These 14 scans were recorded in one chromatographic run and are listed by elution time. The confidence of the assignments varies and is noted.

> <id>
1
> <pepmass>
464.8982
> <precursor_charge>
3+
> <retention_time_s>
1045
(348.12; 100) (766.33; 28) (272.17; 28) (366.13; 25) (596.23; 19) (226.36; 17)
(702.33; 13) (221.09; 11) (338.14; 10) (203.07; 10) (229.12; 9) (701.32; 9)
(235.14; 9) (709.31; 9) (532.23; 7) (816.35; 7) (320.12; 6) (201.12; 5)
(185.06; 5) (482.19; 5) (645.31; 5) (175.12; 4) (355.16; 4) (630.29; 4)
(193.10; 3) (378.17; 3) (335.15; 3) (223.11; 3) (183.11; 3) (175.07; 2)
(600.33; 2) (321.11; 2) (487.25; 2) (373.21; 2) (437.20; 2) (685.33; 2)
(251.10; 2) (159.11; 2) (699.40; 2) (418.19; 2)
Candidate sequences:
#1 NTSVLENHHWR (prob. 0.25)
Fragment assignments:
| m/z | ion |
|---|---|
| 175.12 | y1 |
Another precursor seems to contribute: YGLNM[Oxidation]C[Carbamidomethyl]R [z=2] - b2 221.09, y2 335.15, y3 482.19, y4 596.23, y5 709.31, y6 766.33

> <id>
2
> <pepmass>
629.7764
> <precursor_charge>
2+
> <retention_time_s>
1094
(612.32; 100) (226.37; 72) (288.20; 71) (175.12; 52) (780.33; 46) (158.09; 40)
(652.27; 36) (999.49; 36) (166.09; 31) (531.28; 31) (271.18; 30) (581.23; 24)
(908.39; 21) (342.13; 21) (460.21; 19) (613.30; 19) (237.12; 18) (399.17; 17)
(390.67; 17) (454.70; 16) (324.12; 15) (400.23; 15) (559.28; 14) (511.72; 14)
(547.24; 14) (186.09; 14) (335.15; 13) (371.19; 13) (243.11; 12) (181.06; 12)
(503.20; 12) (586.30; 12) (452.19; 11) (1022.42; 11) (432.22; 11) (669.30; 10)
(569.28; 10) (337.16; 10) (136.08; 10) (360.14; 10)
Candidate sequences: no confident match

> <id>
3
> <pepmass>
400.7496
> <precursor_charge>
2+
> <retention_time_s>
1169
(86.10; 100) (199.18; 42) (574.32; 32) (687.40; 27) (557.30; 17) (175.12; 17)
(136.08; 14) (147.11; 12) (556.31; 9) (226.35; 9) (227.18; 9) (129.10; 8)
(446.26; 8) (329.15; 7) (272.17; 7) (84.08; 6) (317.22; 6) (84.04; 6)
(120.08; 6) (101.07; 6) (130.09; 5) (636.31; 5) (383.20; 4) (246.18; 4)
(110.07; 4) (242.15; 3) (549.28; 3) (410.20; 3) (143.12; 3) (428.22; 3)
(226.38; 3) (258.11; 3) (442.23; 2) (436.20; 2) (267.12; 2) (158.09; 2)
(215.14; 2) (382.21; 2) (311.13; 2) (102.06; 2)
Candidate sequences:
#1 LLQEAVK (prob. 0.98)
Molecular formula: C36H65N9O11
Calculated mass: 799.4804 Da
Source protein: Alsin (ALS2, Q96Q42)
Organism: Homo sapiens
Fragment assignments:
| m/z | ion |
|---|---|
| 84.04 | imm. E-H2O |
| 84.08 | imm. K-NH3 |
| 86.10 | imm. L/I |
| 101.07 | imm. Q |
| 102.06 | imm. E |
| 129.10 | y1-H2O |
| 130.09 | y1-NH3 |
| 147.11 | y1 |
| 199.18 | a2 |
| 227.18 | b2 |
| 242.15 | internal LQ |
| 246.18 | y2 |
| 258.11 | internal QE |
| 311.13 | internal QEA-H2O |
| 317.22 | y3 |
| 329.15 | internal QEA |
| 428.22 | internal QEAV |
| 442.23 | internal LQEA |
| 446.26 | y4 |
| 556.31 | y5-H2O |
| 557.30 | y5-NH3 |
| 574.32 | y5 |
| 687.40 | y6 |

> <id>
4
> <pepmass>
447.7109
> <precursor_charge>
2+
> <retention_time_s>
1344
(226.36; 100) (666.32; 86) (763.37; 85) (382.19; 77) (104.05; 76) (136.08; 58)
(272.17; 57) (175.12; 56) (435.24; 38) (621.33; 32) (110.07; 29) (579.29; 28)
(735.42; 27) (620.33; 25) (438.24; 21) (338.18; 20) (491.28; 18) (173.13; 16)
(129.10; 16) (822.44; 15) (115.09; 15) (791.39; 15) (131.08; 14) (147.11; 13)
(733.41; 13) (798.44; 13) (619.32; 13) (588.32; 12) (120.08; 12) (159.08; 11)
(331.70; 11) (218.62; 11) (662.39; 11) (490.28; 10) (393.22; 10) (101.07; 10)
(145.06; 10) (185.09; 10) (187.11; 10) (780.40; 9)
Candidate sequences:
#1 MPSGEFAR (prob. 0.85)
Molecular formula: C38H59N11O12S
Calculated mass: 893.4065 Da
Source protein: Proliferating cell nuclear antigen (PCNA, P12004)
Organism: Homo sapiens
Fragment assignments:
| m/z | ion |
|---|---|
| 104.05 | imm. M |
| 120.08 | imm. F |
| 175.12 | y1 |
| 382.19 | y7^2+ |
| 393.22 | y3 |
| 579.29 | y5 |
| 666.32 | y6 |
| 763.37 | y7 |

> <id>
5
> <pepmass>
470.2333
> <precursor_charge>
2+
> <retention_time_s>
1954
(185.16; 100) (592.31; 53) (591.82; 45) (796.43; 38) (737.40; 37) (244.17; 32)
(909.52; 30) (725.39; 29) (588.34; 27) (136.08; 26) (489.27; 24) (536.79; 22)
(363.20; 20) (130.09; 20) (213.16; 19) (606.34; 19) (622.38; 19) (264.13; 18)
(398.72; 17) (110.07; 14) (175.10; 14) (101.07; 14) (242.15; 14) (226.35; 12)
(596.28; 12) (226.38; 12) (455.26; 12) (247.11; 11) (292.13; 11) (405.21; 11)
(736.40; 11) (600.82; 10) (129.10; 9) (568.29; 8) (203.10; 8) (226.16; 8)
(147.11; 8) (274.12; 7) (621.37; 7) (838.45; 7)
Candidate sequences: unassigned

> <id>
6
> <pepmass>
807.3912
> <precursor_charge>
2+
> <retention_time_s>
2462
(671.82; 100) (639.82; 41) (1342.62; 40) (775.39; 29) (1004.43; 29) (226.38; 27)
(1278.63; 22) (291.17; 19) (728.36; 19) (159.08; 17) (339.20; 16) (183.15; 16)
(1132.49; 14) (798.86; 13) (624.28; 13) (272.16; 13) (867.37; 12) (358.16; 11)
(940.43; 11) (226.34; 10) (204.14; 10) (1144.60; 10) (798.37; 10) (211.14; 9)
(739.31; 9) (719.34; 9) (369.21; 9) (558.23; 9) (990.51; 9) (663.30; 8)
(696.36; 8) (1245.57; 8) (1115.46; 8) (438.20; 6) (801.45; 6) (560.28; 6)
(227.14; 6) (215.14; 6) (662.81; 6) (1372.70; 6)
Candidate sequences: none found

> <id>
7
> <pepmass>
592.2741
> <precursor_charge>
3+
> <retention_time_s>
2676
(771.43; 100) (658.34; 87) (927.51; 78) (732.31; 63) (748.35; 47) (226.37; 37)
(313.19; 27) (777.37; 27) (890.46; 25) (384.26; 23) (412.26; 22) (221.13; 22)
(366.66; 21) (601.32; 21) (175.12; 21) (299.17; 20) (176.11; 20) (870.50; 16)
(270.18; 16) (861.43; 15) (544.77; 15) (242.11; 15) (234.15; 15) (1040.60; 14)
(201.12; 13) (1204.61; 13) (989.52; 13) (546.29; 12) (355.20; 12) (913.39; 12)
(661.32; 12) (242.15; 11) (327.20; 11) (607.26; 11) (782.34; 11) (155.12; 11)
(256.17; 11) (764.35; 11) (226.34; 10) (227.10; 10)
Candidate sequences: no confident match
Some peaks fit a peptide that may have been co-isolated: AALGVLGPEVEK [z=2] - b3 256.17, b4 313.19, b5 412.26, y5 601.32, y6 658.34, y7 771.43, y8 870.50, y9 927.51, y10 1040.60

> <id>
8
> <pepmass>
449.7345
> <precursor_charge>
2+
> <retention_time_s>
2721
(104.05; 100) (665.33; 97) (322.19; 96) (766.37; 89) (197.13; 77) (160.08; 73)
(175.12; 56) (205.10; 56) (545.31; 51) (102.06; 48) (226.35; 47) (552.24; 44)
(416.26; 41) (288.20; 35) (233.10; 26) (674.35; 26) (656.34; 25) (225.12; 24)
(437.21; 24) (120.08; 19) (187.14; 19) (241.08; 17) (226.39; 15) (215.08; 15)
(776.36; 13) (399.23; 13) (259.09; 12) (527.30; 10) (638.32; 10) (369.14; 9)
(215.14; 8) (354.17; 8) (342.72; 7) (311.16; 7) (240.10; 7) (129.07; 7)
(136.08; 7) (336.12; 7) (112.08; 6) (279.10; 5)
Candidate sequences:
#1 [Gln->pyro-Glu]-QLEEQLR (prob. 0.90)
Molecular formula: C38H63N11O14
Calculated mass: 897.4556 Da
Fragment assignments:
| m/z | ion |
|---|---|
| 102.06 | imm. E |
| 175.12 | y1 |
| 197.13 | a2 |
| 225.12 | b2 |
| 288.20 | y2 |
| 354.17 | b3 |
| 399.23 | y3-NH3 |
| 416.26 | y3 |
| 527.30 | y4-H2O |
| 545.31 | y4 |
| 656.34 | y5-H2O |
| 674.35 | y5 |

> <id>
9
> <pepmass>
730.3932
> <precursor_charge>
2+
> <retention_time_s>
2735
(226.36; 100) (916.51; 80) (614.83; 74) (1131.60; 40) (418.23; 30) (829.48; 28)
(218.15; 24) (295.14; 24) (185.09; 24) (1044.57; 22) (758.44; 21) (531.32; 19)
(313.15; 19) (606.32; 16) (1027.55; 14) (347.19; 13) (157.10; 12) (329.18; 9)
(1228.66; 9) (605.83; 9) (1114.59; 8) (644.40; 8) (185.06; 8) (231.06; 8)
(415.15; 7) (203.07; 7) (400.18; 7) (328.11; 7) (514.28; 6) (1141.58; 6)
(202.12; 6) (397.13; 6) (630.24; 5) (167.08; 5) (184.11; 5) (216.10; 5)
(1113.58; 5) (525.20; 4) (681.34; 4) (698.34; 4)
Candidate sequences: no reliable match
Some peaks fit a peptide that may have been co-isolated: DDPSQSANLLAEAK [z=2] - y2 218.15, b2 231.06, b3 328.11, y3 347.19, b4 415.15, y4 418.23, y5 531.32, b6 630.24, y6 644.40, y7 758.44, y8 829.48, y9 916.51, y10 1044.57, y11 1131.60, y12 1228.66

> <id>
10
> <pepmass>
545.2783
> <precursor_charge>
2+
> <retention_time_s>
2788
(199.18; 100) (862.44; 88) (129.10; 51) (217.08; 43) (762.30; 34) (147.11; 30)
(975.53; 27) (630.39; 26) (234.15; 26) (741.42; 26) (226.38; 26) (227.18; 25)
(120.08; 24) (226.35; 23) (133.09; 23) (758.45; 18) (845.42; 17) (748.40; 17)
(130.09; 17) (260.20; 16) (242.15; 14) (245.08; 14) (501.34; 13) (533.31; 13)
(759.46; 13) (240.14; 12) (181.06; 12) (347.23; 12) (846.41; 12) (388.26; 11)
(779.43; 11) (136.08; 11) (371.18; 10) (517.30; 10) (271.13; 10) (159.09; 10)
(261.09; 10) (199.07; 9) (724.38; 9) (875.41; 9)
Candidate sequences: no peptide assigned
Some peaks fit a peptide that may have been co-isolated: LLNNTWLSK [z=2] - y1 147.11, b2 227.18, y2 234.15, y3 347.23, y4 533.31, y6 748.40, y7 862.44, y8 975.53

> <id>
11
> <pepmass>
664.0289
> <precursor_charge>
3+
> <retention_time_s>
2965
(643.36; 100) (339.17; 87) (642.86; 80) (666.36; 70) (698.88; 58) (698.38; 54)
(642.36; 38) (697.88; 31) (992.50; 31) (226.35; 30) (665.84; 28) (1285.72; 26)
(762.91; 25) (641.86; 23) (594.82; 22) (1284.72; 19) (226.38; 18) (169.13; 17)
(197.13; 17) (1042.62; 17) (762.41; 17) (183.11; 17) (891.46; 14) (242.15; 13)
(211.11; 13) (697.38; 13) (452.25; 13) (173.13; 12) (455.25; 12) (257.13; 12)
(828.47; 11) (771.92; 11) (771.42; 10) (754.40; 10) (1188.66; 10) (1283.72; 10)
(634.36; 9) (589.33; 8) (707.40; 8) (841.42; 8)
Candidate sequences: none found

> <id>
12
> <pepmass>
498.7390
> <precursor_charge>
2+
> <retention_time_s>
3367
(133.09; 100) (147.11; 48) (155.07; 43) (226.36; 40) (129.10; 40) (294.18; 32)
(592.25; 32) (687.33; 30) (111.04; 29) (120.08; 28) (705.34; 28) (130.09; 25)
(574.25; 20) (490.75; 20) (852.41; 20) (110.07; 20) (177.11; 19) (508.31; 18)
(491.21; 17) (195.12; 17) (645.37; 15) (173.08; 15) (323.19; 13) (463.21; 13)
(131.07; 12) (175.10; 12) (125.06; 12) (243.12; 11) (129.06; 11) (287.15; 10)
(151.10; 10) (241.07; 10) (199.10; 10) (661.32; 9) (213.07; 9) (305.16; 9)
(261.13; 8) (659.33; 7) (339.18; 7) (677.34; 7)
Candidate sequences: not identified

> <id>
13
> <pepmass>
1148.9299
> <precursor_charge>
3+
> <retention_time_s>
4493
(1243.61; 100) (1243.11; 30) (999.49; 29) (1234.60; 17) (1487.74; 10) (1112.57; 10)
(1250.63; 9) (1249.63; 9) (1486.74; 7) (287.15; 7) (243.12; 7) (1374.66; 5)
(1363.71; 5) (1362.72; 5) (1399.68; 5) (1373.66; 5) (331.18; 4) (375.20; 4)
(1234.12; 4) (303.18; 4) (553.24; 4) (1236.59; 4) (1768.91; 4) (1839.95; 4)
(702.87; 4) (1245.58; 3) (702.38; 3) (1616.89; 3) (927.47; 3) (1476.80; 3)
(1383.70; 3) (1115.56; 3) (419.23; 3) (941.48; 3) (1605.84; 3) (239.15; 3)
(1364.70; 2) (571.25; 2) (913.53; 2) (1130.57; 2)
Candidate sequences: unknown

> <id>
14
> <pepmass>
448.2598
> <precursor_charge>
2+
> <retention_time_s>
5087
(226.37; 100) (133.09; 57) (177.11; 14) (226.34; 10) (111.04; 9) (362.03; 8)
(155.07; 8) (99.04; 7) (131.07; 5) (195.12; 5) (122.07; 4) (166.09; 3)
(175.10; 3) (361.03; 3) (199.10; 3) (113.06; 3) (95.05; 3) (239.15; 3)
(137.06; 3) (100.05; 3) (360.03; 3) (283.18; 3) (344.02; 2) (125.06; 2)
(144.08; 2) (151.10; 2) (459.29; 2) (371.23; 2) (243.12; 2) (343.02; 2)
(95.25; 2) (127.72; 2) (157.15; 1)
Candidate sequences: unknown

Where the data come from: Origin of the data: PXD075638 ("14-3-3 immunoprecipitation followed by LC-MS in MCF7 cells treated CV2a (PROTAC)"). The sample derives from Homo sapiens. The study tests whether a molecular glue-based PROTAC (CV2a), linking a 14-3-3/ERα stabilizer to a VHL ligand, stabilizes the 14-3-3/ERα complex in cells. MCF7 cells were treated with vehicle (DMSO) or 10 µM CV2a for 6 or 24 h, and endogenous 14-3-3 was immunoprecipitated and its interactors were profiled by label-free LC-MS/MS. The sample: strain: MCF7; material: cells; extract: pan-14-3-3 immunoprecipitation. The peptides come from proteins digested with trypsin. Instrument = Orbitrap Exploris 480; fragmentation = HCD.